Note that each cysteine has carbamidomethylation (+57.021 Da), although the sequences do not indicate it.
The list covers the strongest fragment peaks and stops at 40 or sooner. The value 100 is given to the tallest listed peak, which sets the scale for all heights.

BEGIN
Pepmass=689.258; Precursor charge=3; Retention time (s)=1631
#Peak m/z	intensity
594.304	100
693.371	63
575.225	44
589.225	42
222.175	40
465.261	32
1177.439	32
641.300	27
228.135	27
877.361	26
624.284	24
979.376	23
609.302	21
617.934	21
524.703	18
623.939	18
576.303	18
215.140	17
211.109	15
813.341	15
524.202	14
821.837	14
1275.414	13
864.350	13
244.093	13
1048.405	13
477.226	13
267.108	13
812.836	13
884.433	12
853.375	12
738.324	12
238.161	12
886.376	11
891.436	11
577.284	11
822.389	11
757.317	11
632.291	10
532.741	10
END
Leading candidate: VQEHEDS(ph)GDS(ph)EVENEAK(+4)
How sure: fairly confident
Also possible: none
Chemical formula: C75H114[2H]4N22O42P2
Calculated monoisotopic mass: 2064.7500 Da
Matched intensity: 42%
Protein: U3 small nucleolar RNA-associated protein 18 homolog (UTP18, Q9Y5J1)
Location: 115-131
Protein's organism: Homo sapiens
Order taken from the database: V1-Q2, E3-E11, N14-E15, A16-K17
Interpreted peaks: 211.11 [b2-NH3], 222.18 [y2], 228.14 [b2], 244.09 [internal EN], 267.11 [internal EH], 465.26 [y4], 594.30 [y5], 693.37 [y6], 864.35 [b8-H3PO4], 891.44 [y8-H3PO4], 979.38 [b9-H3PO4], 1275.41 [b11-H3PO4]

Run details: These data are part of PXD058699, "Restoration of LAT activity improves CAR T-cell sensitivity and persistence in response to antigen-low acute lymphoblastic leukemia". Sample species: Homo sapiens. Proteolytic enzyme: trypsin. Acquisition: HCD on Q Exactive HF-X.